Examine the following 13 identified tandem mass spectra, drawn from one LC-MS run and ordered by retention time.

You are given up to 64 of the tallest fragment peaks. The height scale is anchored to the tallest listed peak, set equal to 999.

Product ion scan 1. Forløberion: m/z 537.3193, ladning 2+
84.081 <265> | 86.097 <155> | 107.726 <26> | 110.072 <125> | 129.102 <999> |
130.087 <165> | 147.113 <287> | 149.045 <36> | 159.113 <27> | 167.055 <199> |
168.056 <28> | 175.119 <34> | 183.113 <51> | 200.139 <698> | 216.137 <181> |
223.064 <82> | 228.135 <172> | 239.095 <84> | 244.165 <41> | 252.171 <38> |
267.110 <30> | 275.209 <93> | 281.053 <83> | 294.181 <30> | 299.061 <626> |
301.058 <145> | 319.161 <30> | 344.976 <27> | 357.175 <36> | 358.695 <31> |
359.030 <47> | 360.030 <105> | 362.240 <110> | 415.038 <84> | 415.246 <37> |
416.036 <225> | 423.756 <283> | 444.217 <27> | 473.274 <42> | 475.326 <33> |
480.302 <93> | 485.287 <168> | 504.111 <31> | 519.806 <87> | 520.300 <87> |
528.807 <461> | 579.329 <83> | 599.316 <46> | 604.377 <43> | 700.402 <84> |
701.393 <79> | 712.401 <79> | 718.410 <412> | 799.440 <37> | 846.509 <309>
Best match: NLKNEISKK - 99%
Modified residues: none | Precursor error: -0.0 ppm | Share of listed intensity explained: 65% | Protein match: Coatomer subunit alpha (A0A7M7H8T3) | Location: 442-450 | Taxon: Nasonia vitripennis | Order not fixed by the main ion series: N4-E5
Marked peaks:
ion	m/z
y1 +K	147.113
y2 +K	275.209
y3 +S	362.240
y4 +I	475.326
y6 +NE	718.410
y7 +K	846.509
y7(2+)	423.756
y8(2+) +L	480.302
b2 +NL	228.135
b5 +KNE	599.316
b6 +I	712.401
b7 +S	799.440
y1-18	129.102
y1-17	130.087
y6-18	700.402
y6-17	701.393
y7-17(2+)	415.246
a2	200.139
p-17(2+)	528.807
int SK	216.137
int NEI	357.175
imm K-17	84.081
imm L/I	86.097

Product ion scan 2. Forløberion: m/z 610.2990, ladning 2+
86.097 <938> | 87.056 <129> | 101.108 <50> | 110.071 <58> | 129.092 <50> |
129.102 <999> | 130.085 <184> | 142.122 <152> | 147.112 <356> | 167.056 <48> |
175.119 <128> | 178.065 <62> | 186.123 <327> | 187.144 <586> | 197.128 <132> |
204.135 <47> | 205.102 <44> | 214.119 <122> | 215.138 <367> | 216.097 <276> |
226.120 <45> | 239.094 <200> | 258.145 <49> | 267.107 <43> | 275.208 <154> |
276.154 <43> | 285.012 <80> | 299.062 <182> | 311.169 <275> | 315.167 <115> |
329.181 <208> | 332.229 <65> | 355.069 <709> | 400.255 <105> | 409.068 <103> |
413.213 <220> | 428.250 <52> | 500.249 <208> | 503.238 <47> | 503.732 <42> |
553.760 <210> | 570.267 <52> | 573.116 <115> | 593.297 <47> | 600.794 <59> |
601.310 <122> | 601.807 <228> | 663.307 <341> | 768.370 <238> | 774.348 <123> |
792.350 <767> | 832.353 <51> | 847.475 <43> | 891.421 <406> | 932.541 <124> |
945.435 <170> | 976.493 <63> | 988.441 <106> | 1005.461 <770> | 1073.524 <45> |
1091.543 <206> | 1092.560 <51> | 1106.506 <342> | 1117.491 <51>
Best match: ITNVEYSHEK - 99%
Modified residues: none | Precursor error: -3.8 ppm | Share of listed intensity explained: 70% | Protein match: Uncharacterized protein (A0A7M6UDT2) | Location: 680-689 | Taxon: Nasonia vitripennis | Order not fixed by the main ion series: none
Marked peaks:
ion	m/z
y1 +K	147.112
y2 +E	276.154
y3 +H	413.213
y4 +S	500.249
y5 +Y	663.307
y6 +E	792.350
y7 +V	891.421
y8 +N	1005.461
y8(2+)	503.238
y9 +T	1106.506
y9(2+)	553.760
b2 +IT	215.138
b3 +N	329.181
b4 +V	428.250
y1-18	129.102
y1-17	130.085
y2-18	258.145
y6-18	774.348
y8-17	988.441
b2-18	197.128
b3-18	311.169
a2	187.144
a4	400.255
int NV-28	186.123
int NV	214.119
int TN	216.097
int HE	267.107
int TNV	315.167
imm L/I	86.097
imm N	87.056
imm K	101.108
imm H	110.071
Probably mixed in: KDEC[Carbamidomethyl]EGLLKK (2+), giving y2 275.208, b7 832.353, b8 945.435, b9 1073.524, y9 1091.543

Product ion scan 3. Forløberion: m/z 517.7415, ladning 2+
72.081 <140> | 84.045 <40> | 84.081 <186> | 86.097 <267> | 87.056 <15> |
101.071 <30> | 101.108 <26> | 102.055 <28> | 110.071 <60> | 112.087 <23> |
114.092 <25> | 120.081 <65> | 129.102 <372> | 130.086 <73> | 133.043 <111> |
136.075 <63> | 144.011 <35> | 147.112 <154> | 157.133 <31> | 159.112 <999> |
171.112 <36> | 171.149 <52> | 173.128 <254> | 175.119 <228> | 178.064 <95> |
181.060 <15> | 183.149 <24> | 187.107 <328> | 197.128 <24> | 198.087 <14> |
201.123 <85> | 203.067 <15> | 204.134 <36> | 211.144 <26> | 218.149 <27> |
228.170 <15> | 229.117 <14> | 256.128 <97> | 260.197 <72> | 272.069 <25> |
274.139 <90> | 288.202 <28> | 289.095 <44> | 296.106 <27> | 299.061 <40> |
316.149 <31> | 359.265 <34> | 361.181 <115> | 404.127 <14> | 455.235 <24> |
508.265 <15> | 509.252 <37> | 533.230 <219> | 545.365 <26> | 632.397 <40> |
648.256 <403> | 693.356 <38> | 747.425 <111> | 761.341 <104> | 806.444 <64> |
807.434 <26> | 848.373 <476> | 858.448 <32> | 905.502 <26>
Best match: SVSIDGDADR - 99%
Modified residues: none | Precursor error: +0.8 ppm | Share of listed intensity explained: 62% | Protein match: Phosphoacetylglucosamine mutase (100117559, A0A7M7IQB0) | Location: 280-289 | Taxon: Nasonia vitripennis | Order not fixed by the main ion series: S1-V2, G6-D7, A8-D9
Marked peaks:
ion	m/z
y1 +R	175.119
y3 +AD	361.181
y5 +GD	533.230
y6 +D	648.256
y7 +I	761.341
y8 +S	848.373
b2 +SV	187.107
b3 +S	274.139
b3-18	256.128
a2	159.112
int SI-28	173.128
int SI	201.123
int ID	229.117
int SID	316.149
imm V	72.081
imm L/I	86.097
imm R-17	112.087
Probably mixed in: C[Carbamidomethyl]QDSSVVIK (2+), giving y1 147.112, y2 260.197, b2 289.095, y3 359.265, y5 545.365, y6 632.397, y7 747.425

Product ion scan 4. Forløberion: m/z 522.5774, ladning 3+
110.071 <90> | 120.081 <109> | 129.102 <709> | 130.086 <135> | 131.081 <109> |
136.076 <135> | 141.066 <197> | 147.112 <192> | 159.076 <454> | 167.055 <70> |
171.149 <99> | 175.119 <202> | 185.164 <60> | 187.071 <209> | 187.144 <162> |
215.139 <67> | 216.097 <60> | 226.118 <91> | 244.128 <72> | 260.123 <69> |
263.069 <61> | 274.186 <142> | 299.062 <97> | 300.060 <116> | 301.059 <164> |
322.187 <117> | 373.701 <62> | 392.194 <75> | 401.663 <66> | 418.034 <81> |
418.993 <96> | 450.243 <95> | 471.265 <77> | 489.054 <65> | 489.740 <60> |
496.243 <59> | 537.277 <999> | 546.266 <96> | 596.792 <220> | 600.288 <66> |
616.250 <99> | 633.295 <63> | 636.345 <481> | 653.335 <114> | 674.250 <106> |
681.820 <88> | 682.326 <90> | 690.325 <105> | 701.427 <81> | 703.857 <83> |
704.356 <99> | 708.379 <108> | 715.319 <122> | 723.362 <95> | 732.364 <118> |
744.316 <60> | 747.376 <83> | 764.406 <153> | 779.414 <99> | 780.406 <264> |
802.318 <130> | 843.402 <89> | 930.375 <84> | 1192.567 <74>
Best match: GEDKDEQQVSQFR - 99%
Modified residues: none | Precursor error: -0.9 ppm | Share of listed intensity explained: 39% | Protein match: Glycine N-methyltransferase (A0A7M6UCS4) | Location: 231-243 | Taxon: Nasonia vitripennis | Order not fixed by the main ion series: G1-E2, D3-Q7
Marked peaks:
ion	m/z
y1 +R	175.119
y2 +F	322.187
y3 +Q	450.243
y4 +S	537.277
y5 +V	636.345
y6 +Q	764.406
y11(2+)	690.325
b2 +GE	187.071
b7	802.318
b7(2+)	401.663
b8 +Q	930.375
y6-17	747.376
y6-18(2+)	373.701
y11-17(2+)	681.820
a2	159.076
imm F	120.081
y11-17(2+) isotope	682.326
Probably mixed in: TGTITTFKDAHNMK (3+), giving y1 147.112, b3 260.123, y3 392.194, y5 600.288, y6 715.319

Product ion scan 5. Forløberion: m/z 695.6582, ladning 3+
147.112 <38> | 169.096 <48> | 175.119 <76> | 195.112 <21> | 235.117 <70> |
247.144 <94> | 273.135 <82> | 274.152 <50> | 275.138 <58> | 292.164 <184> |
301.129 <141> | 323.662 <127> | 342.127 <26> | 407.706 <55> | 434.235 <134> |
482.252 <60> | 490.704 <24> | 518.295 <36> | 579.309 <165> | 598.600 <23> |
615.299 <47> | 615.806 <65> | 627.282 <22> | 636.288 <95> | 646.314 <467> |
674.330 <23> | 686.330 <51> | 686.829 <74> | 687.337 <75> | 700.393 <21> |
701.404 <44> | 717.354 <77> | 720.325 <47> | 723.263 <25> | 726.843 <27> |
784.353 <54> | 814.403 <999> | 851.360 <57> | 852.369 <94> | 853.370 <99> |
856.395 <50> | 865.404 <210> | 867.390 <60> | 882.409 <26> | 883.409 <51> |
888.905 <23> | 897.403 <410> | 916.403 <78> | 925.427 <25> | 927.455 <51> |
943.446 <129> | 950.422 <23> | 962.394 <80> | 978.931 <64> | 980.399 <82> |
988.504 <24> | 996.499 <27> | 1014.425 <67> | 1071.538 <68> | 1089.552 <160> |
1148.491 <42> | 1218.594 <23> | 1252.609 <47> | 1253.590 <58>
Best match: KYPEDSFM[Oxidation]KEPAPDTTGR - 99%
Modified residues: oxidation on M8 | Precursor error: +0.3 ppm | Share of listed intensity explained: 64% | Protein match: Eukaryotic translation initiation factor 4H (100114300, A0A7M7HDG2) | Location: 235-252 | Taxon: Nasonia vitripennis | Order not fixed by the main ion series: T15-G17
Marked peaks:
ion	m/z
y1 +R	175.119
y4 +TTG	434.235
y5(2+) +D	275.138
y6 +P	646.314
y6(2+)	323.662
y7 +A	717.354
y8 +P	814.403
y8(2+)	407.706
y9 +E	943.446
y10 +K	1071.538
y11 +M[Oxidation]	1218.594
y13(2+) +SF	726.843
y14(2+) +D	784.353
y16(2+) +PE	897.403
y16(3+)	598.600
y17(2+) +Y	978.931
b2 +KY	292.164
b3(2+) +P	195.112
b6 +EDS	720.325
b7 +F	867.390
b8 +M[Oxidation]	1014.425
b10(2+) +KE	636.288
y9-18	925.427
y12-18(2+)	674.330
y16-64(2+)	865.404
y16-17(2+)	888.905
b2-18	274.152
b8-64	950.422
b10-18(2+)	627.282
int PA	169.096
int PED	342.127
int PEDSFM[Oxidation]	723.263

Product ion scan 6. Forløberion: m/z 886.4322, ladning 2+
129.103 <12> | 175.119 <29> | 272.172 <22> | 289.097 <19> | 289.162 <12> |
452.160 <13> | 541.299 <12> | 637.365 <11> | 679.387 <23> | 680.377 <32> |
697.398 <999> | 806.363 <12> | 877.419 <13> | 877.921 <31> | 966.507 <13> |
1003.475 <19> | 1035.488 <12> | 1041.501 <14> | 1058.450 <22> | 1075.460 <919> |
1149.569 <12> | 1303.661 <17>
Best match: C[Carbamidomethyl]QYPTRPGDPPLSQR - 90%
Modified residues: carbamidomethylation on C1 | Precursor error: +1.5 ppm | Share of listed intensity explained: 93% | Order not fixed by the main ion series: C1-Q2, P4-R6, P7-D9, P10-Q14
Marked peaks:
ion	m/z
y1 +R	175.119
y6	697.398
y9 +PGD	966.507
b2 +C[Carbamidomethyl]Q	289.097
b3 +Y	452.160
b6 +PTR	806.363
b9 +PGD	1075.460
y6-18	679.387
y6-17	680.377
p-18(2+)	877.419
p-17(2+)	877.921

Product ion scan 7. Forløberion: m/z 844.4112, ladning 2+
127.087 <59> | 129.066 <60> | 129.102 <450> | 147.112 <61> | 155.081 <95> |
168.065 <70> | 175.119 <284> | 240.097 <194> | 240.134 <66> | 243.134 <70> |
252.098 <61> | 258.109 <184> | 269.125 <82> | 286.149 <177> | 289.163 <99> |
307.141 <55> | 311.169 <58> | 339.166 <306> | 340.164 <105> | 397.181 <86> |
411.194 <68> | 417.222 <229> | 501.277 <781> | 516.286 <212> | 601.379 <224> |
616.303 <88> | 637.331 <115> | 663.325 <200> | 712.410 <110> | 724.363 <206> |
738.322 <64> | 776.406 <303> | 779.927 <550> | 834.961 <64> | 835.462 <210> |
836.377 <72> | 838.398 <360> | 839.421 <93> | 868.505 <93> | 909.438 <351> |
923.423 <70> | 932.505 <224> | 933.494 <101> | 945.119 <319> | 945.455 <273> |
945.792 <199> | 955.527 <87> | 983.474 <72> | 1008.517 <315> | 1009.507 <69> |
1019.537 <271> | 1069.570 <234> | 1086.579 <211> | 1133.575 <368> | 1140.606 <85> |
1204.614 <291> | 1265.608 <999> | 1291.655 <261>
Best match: GPNQSANSGVLM[Oxidation]VQNR - 99%
Modified residues: oxidation on M12 | Precursor error: -1.7 ppm | Share of listed intensity explained: 34% | Order not fixed by the main ion series: G1-P2, G9-V10
Marked peaks:
ion	m/z
y1 +R	175.119
y2 +N	289.163
y3 +Q	417.222
y4 +V	516.286
y5 +M[Oxidation]	663.325
y6 +L	776.406
y8 +GV	932.505
y9 +S	1019.537
y10 +N	1133.575
y11 +A	1204.614
y12 +S	1291.655
b2 +GP	155.081
b3 +N	269.125
b4 +Q	397.181
y6-64	712.410
y8-64	868.505
y10-64	1069.570
y12-18(2+)	637.331
b3-17	252.098
b8-18	738.322
a2	127.087
int PNQ	340.164

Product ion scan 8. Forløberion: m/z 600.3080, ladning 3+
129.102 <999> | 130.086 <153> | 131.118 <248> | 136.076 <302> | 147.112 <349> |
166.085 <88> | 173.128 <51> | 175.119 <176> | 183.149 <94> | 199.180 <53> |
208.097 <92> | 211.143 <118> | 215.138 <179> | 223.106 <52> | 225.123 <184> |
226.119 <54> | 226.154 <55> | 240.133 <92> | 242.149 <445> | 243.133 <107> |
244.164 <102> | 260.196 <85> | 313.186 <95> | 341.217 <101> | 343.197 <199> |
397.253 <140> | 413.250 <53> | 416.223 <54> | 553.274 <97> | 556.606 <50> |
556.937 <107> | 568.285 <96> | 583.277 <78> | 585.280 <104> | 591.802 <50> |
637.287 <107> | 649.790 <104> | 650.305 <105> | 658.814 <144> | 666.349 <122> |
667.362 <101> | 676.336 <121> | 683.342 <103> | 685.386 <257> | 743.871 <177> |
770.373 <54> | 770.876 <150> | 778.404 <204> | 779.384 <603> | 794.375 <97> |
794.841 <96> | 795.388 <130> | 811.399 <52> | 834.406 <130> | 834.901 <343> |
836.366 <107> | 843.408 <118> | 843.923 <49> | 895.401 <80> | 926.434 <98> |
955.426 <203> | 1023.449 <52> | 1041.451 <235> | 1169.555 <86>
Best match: IQAGLFKDDQGNDHLK - 99%
Modified residues: none | Precursor error: +0.7 ppm | Share of listed intensity explained: 54% | Protein match: Uncharacterized protein (100123404, A0A7M7G8C6) | Location: 155-170 | Taxon: Nasonia vitripennis | Order not fixed by the main ion series: G4-L5, G11-D13
Marked peaks:
ion	m/z
y1 +K	147.112
y2 +L	260.196
y3 +H	397.253
y6 +GND	683.342
y7 +Q	811.399
y8 +D	926.434
y9 +D	1041.451
y10 +K	1169.555
y10(2+)	585.280
y11(2+) +F	658.814
y13(2+) +GL	743.871
y14(2+) +A	779.384
y15(2+) +Q	843.408
b2 +IQ	242.149
b3 +A	313.186
b14(2+)	770.373
y1-18	129.102
y1-17	130.086
y7-17	794.375
y9-18	1023.449
y11-17(2+)	650.305
y14-17(2+)	770.876
y15-18(2+)	834.406
y15-17(2+)	834.901
b2-17	225.123

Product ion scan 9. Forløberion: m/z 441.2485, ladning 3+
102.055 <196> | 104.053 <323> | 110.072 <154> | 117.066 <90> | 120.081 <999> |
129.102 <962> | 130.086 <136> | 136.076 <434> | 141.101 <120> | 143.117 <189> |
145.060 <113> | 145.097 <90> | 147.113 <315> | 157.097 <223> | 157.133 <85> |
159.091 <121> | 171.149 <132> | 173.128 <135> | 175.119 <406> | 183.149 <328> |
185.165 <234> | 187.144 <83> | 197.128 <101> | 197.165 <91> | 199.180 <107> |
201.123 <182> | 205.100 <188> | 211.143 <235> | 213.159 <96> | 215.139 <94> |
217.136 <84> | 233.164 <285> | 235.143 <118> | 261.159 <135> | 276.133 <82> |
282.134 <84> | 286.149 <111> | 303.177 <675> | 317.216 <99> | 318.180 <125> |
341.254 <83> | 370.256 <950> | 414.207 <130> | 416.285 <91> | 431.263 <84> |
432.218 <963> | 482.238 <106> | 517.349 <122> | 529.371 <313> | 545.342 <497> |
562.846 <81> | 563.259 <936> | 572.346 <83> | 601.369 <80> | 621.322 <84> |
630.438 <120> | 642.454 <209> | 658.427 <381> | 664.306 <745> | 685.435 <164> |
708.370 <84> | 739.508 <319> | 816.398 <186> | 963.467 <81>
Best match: KVLFGLTMEQR - 99%
Modified residues: none | Precursor error: +1.0 ppm | Share of listed intensity explained: 54% | Protein match: Bifunctional purine biosynthesis protein ATIC (100116524, A0A7M7IVY6) | Location: 380-390 | Taxon: Nasonia vitripennis | Order not fixed by the main ion series: K1-L3, F4-G5
Marked peaks:
ion	m/z
y1 +R	175.119
y2 +Q	303.177
y3 +E	432.218
y4 +M	563.259
y4(2+)	282.134
y5 +T	664.306
b3 +KVL	341.254
b5 +FG	545.342
b6 +L	658.427
y2-17	286.149
y3-18	414.207
y7-18	816.398
y8-18	963.467
y8-18(2+)	482.238
b2-17	211.143
a5	517.349
int VL-28	185.165
int LT-28	187.144
int LT-18	197.128
int VL	213.159
int LT	215.139
int LF-28	233.164
int LF	261.159
int LFG	318.180
int LFGL	431.263
imm E	102.055
imm M	104.053
imm F	120.081

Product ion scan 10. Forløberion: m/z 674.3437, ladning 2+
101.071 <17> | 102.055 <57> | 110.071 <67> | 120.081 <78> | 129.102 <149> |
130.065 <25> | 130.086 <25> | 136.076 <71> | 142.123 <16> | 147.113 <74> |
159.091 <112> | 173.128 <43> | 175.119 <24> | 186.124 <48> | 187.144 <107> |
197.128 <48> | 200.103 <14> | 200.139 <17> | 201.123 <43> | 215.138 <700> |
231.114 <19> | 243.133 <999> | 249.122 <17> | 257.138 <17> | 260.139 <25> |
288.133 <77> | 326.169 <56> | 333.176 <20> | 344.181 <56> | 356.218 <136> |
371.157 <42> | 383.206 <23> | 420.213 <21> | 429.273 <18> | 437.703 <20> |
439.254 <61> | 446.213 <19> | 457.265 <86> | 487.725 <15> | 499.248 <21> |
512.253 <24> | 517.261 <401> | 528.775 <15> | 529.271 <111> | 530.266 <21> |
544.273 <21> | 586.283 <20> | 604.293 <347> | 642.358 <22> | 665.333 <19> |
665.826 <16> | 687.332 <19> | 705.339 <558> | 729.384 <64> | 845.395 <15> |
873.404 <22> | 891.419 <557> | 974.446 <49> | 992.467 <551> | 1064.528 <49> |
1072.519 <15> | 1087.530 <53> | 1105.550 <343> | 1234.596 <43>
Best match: LELTWTSPSGEK - 99%
Modified residues: none | Precursor error: +0.8 ppm | Share of listed intensity explained: 83% | Protein match: Isocitrate dehydrogenase [NADP] (A0A7M7GAJ9) | Location: 222-233 | Taxon: Nasonia vitripennis | Order not fixed by the main ion series: none
Marked peaks:
ion	m/z
y1 +K	147.113
y3 +GE	333.176
y4 +S	420.213
y5 +P	517.261
y6 +S	604.293
y7 +T	705.339
y8 +W	891.419
y8(2+)	446.213
y9 +T	992.467
y10 +L	1105.550
y11 +E	1234.596
b2 +LE	243.133
b3 +L	356.218
b4 +T	457.265
b10	1072.519
y1-18	129.102
y1-17	130.086
y5-18	499.248
y6-18	586.283
y7-18	687.332
y8-18	873.404
y8-17(2+)	437.703
y10-18(2+)	544.273
b4-18	439.254
a2	215.138
a4	429.273
p-18(2+)	665.333
p-17(2+)	665.826
int TW-28	260.139
int TW	288.133
int ELT-18	326.169
int ELT	344.181
int PSGE	371.157
imm E	102.055
imm W	159.091

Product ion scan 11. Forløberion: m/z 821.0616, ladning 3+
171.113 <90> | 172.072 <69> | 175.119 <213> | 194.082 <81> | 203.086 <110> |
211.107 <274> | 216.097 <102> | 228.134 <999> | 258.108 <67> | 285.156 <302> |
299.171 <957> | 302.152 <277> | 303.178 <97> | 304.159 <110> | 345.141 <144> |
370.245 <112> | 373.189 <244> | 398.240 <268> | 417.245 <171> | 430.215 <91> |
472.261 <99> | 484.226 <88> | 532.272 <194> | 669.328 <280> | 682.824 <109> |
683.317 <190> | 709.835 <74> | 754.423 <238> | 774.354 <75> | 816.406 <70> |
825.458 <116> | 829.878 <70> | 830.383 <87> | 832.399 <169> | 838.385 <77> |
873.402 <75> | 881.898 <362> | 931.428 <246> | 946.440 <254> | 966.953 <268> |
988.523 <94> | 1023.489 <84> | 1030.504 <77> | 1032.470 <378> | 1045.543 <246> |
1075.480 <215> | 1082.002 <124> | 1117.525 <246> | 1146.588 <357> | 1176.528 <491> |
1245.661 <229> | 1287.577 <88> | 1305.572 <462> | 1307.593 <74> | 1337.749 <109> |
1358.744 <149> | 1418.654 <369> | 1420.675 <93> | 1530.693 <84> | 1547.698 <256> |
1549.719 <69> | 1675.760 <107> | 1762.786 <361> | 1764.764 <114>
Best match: VQAVMAVSQELETENYHDIER - 99%
Modified residues: none | Precursor error: +1.6 ppm | Share of listed intensity explained: 72% | Order not fixed by the main ion series: V1-Q2
Marked peaks:
ion	m/z
y1 +R	175.119
y2 +E	304.159
y3 +I	417.245
y4 +D	532.272
y5 +H	669.328
y6 +Y	832.399
y7 +N	946.440
y8 +E	1075.480
y9 +T	1176.528
y10 +E	1305.572
y11 +L	1418.654
y11(2+)	709.835
y12 +E	1547.698
y12(2+)	774.354
y13 +Q	1675.760
y13(2+)	838.385
y14 +S	1762.786
y14(2+)	881.898
y15(2+) +V	931.428
y16(2+) +A	966.953
y17(2+) +M	1032.470
y18(2+) +V	1082.002
y19(2+) +A	1117.525
b2 +VQ	228.134
b3 +A	299.171
b4 +V	398.240
b2-17	211.107
a4	370.245
int AV	171.113
int MA	203.086
int SQ	216.097
int QE	258.108
int AVM	302.152
int SQE	345.141
int AVMA	373.189
int QAVM	430.215

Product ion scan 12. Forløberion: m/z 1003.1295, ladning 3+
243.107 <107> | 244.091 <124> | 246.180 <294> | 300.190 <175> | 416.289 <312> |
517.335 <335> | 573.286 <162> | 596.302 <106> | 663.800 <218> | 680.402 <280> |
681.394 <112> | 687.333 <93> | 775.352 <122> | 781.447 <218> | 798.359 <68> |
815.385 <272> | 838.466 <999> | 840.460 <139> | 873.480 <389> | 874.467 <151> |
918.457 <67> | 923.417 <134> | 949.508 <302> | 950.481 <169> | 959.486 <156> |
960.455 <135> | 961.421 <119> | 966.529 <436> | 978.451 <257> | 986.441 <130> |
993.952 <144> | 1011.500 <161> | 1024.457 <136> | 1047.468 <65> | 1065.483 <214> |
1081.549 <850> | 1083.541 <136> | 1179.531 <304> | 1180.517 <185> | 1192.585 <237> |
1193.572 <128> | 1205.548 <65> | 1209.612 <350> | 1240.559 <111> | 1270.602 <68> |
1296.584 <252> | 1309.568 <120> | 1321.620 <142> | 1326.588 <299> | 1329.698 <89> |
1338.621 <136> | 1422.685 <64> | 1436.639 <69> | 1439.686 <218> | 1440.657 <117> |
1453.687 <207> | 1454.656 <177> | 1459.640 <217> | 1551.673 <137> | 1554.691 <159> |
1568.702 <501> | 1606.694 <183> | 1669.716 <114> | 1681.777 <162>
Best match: SKDLENQYSNFLDDEQDQGTYTGLVK - 99%
Modified residues: none | Precursor error: -2.1 ppm | Share of listed intensity explained: 69% | Protein match: DNA replication licensing factor MCM3 (100115910, A0A7M7G1V1) | Location: 10-35 | Taxon: Nasonia vitripennis | Order not fixed by the main ion series: S1-E5, G23-L24, V25-K26
Marked peaks:
ion	m/z
y2 +VK	246.180
y4 +GL	416.289
y5 +T	517.335
y6 +Y	680.402
y7 +T	781.447
y8 +G	838.466
y9 +Q	966.529
y10 +D	1081.549
y11 +Q	1209.612
y13 +DE	1453.687
y14 +D	1568.702
y15 +L	1681.777
b5	573.286
b6 +N	687.333
b7 +Q	815.385
b8 +Y	978.451
b9 +S	1065.483
b10 +N	1179.531
b11 +F	1326.588
b11(2+)	663.800
b12 +L	1439.686
b13 +D	1554.691
b14 +D	1669.716
y9-17	949.508
y11-17	1192.585
y11-18(2+)	596.302
y12-17	1321.620
y13-17	1436.639
y14-17	1551.673
b7-17	798.359
b8-18	960.455
b8-17	961.421
b9-18	1047.468
b11-17	1309.568
int NQ	243.107
int EN	244.091

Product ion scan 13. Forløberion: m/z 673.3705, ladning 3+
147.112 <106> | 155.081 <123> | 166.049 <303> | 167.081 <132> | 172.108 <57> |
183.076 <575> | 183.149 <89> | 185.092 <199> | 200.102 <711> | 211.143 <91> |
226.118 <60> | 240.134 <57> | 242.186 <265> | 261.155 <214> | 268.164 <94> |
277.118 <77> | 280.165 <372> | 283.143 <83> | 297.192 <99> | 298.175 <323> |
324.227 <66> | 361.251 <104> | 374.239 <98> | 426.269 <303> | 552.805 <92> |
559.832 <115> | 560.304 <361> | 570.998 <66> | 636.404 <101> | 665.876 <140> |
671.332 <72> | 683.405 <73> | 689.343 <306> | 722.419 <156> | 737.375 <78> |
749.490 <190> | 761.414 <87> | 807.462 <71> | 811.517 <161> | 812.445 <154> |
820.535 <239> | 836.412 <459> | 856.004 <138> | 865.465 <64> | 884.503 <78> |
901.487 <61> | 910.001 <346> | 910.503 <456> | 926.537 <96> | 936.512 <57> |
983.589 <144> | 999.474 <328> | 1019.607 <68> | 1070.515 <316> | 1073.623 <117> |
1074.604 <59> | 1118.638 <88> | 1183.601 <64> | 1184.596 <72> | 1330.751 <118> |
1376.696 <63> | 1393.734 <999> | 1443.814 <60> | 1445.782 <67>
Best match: AQPSLKPLIAYFEGELNK - 99%
Modified residues: none | Precursor error: +0.6 ppm | Share of listed intensity explained: 70% | Protein match: Apolipophorins (100120378, A0A7M7G5E8) | Location: 2489-2506 | Taxon: Nasonia vitripennis | Order not fixed by the main ion series: A1-Q2, P3-L5, G14-E15
Marked peaks:
ion	m/z
y1 +K	147.112
y2 +N	261.155
y3 +L	374.239
y5 +GE	560.304
y6 +E	689.343
y7 +F	836.412
y8 +Y	999.474
y9 +A	1070.515
y10 +I	1183.601
y12 +PL	1393.734
y13(2+) +K	761.414
y16(2+) +PSL	910.001
b2 +AQ	200.102
b7	722.419
y6-18	671.332
y12-17	1376.696
y16-17(2+)	901.487
b2-17	183.076
a2	172.108
int PS-18	167.081
int PL-28	183.149
int PS	185.092
int PL	211.143
int QP	226.118
int LK	242.186
int FE	277.118
int PSL-18	280.165
int PSL	298.175
int PLI	324.227
int PSLK	426.269
int PSLKPL	636.404
y16(2+) isotope	910.503
y10 isotope	1184.596

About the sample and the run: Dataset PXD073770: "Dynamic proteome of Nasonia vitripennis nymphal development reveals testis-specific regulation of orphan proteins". The sample is from Nasonia vitripennis. The proteins underwent trypsin digestion. MS/MS acquired on Q Exactive HF.